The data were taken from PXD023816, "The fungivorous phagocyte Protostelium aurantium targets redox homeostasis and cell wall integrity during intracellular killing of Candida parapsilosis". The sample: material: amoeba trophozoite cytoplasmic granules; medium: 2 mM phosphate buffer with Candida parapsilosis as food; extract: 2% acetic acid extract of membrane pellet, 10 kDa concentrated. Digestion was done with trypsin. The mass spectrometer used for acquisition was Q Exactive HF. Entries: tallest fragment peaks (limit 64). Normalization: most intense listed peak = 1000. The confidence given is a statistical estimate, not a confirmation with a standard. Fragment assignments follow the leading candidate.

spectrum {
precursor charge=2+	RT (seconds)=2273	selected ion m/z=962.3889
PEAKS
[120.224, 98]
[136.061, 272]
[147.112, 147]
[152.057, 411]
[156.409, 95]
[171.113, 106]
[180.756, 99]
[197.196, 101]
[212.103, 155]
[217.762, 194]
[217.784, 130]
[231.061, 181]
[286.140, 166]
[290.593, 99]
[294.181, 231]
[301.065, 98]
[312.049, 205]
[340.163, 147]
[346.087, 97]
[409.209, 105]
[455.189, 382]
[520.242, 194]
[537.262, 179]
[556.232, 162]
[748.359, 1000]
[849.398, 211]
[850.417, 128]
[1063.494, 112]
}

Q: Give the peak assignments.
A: y1 +K 147.112, y2 +F 294.181, y3 +D 409.209, y4 +Q 537.262, y6 +PN 748.359, y7 +T 849.398, y9 +DV 1063.494, b2 +LG 171.113, b3 +D 286.140, y4-NH3 520.242, int. PN 212.103, int. DD 231.061, int. PNQ 340.163, int. DDD 346.087, int. PNQD 455.189

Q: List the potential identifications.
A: LGDDDDDDDVTPNQDFK
Confidence: 99%

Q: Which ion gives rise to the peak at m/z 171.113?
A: m/z 171.113 is b2: the first 2 residues (LG), charge 1+.